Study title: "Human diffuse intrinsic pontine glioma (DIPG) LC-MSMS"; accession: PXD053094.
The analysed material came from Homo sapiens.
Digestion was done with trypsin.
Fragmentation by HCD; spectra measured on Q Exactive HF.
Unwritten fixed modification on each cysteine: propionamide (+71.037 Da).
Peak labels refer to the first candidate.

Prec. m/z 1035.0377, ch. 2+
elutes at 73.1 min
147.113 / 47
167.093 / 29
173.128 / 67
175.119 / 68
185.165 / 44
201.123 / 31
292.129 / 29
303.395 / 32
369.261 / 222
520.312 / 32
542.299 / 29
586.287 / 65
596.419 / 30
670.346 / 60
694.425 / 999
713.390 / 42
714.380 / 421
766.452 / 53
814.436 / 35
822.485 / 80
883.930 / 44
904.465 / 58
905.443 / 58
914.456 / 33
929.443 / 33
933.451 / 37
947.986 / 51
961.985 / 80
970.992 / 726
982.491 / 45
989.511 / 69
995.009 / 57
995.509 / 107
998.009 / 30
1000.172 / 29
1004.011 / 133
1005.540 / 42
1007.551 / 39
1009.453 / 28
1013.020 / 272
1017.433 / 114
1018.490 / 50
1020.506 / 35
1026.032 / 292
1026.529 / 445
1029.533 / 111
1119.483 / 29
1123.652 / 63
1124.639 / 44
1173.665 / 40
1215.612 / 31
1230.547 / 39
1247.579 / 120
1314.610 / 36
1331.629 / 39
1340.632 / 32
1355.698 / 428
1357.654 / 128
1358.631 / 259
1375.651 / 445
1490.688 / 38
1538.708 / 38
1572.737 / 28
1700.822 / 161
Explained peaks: no assignments
Ranked matches: none found